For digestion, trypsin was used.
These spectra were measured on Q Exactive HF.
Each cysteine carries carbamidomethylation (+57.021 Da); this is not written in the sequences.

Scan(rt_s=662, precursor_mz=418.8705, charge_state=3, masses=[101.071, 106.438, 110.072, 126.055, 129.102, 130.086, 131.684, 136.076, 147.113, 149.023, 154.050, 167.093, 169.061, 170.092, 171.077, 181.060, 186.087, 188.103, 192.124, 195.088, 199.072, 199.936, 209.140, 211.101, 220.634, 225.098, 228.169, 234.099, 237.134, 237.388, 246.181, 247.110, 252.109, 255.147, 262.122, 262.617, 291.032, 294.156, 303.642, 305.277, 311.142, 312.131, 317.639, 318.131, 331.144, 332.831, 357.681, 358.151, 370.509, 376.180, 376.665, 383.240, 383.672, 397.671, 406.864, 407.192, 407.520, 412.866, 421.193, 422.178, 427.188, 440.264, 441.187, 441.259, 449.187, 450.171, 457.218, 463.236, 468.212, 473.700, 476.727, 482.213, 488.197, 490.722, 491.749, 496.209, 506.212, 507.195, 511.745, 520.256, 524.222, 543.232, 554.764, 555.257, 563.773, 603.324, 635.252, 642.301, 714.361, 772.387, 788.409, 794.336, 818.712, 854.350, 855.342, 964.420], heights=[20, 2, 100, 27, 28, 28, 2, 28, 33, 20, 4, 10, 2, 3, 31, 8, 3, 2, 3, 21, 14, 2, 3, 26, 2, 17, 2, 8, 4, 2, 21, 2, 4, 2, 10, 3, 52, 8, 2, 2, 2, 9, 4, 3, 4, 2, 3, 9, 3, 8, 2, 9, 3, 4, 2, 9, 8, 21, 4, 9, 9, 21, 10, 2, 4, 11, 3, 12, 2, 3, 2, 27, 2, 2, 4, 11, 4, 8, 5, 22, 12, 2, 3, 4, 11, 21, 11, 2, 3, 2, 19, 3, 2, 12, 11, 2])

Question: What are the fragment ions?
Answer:
y1 +K: 147.113
y2 +V: 246.181
y3 +H: 383.240
y3 2+: 192.124
y4 +G: 440.264
y4 2+: 220.634
y5 +Y: 603.324
y7 +GQ: 788.409
y8 2+ +H: 463.236
y9 2+ +G: 491.749
y10 2+ +G: 520.256
y11 2+ +S: 563.773
b6: 524.222
b6 2+: 262.617
y1-H2O: 129.102
y1-NH3: 130.086
y2-H2O: 228.169
y6-NH3: 714.361
y6-NH3 2+: 357.681
y10-NH3 2+: 511.745
y11-H2O 2+: 554.764
y11-NH3 2+: 555.257
b2-NH3: 199.072
b4-H2O: 312.131
b5-H2O: 449.187
b5-NH3: 450.171
b5-H2O 2+: 225.098
b6-H2O: 506.212
b6-NH3: 507.195
b7-NH3: 635.252
b7-H2O 2+: 317.639
b7-NH3 2+: 318.131
b9-H2O: 854.350
b9-NH3: 855.342
b10-H2O 2+: 496.209
a1: 101.071
a2: 188.103
precursor-H2O 3+: 412.866
internal-GH-CO: 167.093
internal-GQ: 186.087
internal-GH: 195.088
internal-HV-CO: 209.140
internal-HV: 237.134
internal-GGH: 252.109
internal-GHV: 294.156
internal-YGH: 358.151
internal-YGHV: 457.218
imm(H): 110.072
imm(Y): 136.076

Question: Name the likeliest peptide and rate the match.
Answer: QSGGHGQYGHVK
Confidence in the match: 99%

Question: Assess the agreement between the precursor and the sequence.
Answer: -0.4 ppm, based on a calculated m/z of 418.8707.

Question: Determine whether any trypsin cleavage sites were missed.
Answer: There are none.

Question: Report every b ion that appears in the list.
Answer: b6.

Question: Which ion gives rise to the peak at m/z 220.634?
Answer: That peak, m/z 220.634, is y4 2+: the last 4 residues (GHVK), charge 2+.